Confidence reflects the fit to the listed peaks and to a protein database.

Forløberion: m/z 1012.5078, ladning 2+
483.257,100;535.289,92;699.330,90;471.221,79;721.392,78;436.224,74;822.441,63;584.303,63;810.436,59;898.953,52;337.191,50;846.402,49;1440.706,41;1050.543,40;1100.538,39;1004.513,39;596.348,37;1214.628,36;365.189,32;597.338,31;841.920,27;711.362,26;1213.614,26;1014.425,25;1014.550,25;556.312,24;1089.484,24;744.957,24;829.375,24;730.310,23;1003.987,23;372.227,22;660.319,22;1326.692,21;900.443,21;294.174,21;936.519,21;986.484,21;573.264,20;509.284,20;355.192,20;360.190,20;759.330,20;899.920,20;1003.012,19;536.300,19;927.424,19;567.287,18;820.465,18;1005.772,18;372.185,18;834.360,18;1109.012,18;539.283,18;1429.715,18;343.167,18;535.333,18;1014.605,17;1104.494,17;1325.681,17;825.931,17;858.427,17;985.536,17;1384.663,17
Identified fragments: y3 at 365.189 | y4 at 436.224 | y5 at 535.289 | y7 at 721.392 | y8 at 822.441 | y10 at 1050.543 | y12 at 1325.681 | y13 at 1440.706 | b3 at 343.167 | b4 at 471.221 | b5 at 584.303 | b6 at 699.330 | b7 at 846.402 | b9 at 1089.484 | y4-CH4SO at 372.227 | b5-NH3 at 567.287 | b7-NH3 at 829.375 | a5 at 556.312 | precursor-NH3++ at 1003.987 | y12 isotope at 1326.692
Peptide matches:
#1 VENQLDFQDITSVVAM[Oxidation]AK [secure]
Modified residues: oxidation on M16
Molecular formula: C87H142N22O31S
Precursor error: +3.9 ppm
Intensity explained: 44%
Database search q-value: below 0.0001
From protein: Synapsin-3 (SYN3, O14994)
Protein's organism: Homo sapiens
Neutral mass: 2023.001 Da
Order not fixed by the main ion series: V1-N3, S12-V13, M16-K18

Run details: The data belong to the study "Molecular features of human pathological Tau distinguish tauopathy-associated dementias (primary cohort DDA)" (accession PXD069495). Species of origin: Homo sapiens. Proteins were cut into peptides with trypsin. The instrument used was timsTOF Pro.